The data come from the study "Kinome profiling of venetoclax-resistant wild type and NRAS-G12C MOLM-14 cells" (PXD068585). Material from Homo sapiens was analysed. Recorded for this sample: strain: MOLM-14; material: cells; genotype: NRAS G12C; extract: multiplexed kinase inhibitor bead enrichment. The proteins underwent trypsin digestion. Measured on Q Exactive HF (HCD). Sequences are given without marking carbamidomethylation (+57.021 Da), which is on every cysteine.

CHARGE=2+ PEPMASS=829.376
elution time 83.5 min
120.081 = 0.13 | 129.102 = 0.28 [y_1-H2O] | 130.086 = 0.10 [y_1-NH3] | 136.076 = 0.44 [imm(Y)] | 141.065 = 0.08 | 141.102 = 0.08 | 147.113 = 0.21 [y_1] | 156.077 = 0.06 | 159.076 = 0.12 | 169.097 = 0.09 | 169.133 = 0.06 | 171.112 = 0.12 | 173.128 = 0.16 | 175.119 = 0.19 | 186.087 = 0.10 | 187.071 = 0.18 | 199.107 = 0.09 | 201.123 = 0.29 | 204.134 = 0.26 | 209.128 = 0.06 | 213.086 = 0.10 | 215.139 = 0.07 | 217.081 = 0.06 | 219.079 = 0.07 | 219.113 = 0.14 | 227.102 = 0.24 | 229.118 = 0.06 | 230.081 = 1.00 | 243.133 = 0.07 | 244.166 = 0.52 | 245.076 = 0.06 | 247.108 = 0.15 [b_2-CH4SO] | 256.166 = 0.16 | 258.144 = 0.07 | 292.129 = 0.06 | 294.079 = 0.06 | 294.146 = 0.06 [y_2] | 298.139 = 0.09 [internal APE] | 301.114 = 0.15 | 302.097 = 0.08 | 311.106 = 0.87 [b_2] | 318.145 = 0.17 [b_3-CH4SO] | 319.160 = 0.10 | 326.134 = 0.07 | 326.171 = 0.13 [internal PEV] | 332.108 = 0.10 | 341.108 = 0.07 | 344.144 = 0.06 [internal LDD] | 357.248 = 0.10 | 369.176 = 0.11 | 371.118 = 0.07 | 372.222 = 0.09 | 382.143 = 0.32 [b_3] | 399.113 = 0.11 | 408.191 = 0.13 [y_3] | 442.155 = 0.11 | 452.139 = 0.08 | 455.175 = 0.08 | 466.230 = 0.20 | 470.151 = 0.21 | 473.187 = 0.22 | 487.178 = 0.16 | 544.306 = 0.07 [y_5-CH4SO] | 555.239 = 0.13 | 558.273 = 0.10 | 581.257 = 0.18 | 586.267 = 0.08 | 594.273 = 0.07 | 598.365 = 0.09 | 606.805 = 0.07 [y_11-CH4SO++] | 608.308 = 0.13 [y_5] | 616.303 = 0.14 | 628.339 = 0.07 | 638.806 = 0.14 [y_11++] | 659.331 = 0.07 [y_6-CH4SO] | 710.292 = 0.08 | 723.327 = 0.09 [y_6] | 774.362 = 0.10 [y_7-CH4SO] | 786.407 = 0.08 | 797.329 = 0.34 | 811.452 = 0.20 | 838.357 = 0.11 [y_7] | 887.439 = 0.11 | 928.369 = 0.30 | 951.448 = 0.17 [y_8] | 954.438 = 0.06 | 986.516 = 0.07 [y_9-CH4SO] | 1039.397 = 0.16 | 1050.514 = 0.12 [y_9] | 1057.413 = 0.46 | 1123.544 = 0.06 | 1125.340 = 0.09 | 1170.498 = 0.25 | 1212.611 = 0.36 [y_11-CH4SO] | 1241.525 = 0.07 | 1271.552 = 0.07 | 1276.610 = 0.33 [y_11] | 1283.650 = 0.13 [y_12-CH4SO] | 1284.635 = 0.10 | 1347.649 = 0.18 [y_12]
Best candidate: YM(ox)APEVLDDSINM(ox)K
How sure: high
Competing matches: n/a
Modifications: oxidation on M2 and oxidation on M13
Molecular formula: C70H112N16O26S2
Monoisotopic mass: 1656.7375 Da
Bonds covered: 10 of 13
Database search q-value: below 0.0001
From protein: TGF-beta receptor type-1 (TGFBR1, P36897)
Location: 378-391
Measured neutral mass: 1656.737 Da
Likely also present: GEDNAIEMSEDFDGK, charge 2, m/z 828.84; its peaks: 187.071 [b_2] | 204.134 [y_2] | 302.097 [b_3] | 319.160 [y_3] | 466.230 [y_4] | 487.178 [b_5] | 581.257 [y_5] | 797.329 [y_7] | 928.369 [y_8] | 1057.413 [y_9] | 1170.498 [y_10]